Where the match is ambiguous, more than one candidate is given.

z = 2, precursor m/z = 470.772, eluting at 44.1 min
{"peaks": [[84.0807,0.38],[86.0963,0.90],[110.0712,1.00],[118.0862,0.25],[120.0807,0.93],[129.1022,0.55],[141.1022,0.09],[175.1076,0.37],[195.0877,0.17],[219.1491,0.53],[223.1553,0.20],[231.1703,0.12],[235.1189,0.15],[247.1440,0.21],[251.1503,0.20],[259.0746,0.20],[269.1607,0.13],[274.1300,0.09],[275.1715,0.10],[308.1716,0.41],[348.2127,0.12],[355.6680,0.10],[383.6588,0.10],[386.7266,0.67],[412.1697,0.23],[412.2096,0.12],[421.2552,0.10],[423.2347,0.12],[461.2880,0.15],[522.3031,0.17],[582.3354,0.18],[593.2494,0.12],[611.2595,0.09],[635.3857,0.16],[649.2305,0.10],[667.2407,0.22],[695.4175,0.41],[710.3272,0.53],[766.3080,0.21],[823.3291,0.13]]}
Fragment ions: y2 +HL (269.1607), y4 +GP (423.2347), y5 +V (522.3031), y6 +L (635.3857), y7++ +H (386.7266), y2-H2O (251.1503), a2 (141.1022), L/I immonium (86.0963), H immonium (110.0712)
Proposed sequence: APHLVGPHL (confidence 0.99)
Monoisotopic mass: 939.5290 Da; Backbone bonds with an ion: 5 of 8; Observed mass: 939.529 Da

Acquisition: Sample source (organism): Homo sapiens. The peptides went into the measurement without being digested by a protease. Tandem mass spectra were obtained on Orbitrap Fusion by means of HCD fragmentation.